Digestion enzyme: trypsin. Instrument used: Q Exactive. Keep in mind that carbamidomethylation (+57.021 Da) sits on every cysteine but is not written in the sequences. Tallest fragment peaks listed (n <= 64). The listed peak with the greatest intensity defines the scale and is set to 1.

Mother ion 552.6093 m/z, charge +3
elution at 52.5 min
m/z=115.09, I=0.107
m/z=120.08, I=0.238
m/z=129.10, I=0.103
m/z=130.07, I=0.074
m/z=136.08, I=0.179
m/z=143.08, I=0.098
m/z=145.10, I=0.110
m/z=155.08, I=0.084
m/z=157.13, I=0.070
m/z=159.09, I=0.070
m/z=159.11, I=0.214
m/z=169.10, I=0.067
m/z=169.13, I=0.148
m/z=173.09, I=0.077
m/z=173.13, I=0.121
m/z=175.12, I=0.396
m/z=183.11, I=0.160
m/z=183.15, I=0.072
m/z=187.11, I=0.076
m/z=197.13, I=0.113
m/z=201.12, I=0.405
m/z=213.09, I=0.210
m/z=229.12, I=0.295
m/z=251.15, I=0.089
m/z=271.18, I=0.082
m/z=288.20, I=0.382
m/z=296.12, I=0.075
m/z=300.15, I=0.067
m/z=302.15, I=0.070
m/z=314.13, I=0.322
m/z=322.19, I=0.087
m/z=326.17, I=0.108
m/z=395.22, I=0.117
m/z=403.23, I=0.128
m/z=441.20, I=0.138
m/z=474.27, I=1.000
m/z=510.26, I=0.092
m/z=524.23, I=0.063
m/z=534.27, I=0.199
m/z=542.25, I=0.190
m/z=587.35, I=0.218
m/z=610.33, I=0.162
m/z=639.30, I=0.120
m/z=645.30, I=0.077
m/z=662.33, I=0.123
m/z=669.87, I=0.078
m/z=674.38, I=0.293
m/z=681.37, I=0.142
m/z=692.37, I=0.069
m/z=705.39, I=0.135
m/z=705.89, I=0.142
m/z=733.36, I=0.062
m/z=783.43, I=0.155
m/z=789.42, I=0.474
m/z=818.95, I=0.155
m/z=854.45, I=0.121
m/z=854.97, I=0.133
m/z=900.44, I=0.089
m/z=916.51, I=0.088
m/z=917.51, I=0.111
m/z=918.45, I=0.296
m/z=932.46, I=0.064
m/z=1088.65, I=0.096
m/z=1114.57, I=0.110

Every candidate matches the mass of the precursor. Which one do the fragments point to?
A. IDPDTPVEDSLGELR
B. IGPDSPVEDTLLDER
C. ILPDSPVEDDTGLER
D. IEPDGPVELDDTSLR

Answer: A, IDPDTPVEDSLGELR.

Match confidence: firm, 99%
Annotated peaks:
474.27: y_4+
789.42: y_7+
201.12: a_2+
175.12: y_1+
288.20: y_2+
314.13: int(PDT)
918.45: y_8+
229.12: b_2+
674.38: y_6+
587.35: y_5+
213.09: int(DP)
542.25: b_5+
169.13: int(PV-CO)
441.20: b_4+
639.30: b_6+
197.13: int(PV)
1114.57: y_10+
326.17: b_3+
900.44: y_8-H2O+
271.18: y_2-NH3+
296.12: int(PDT-H2O)
300.15: int(LGE)
524.23: b_5-H2O+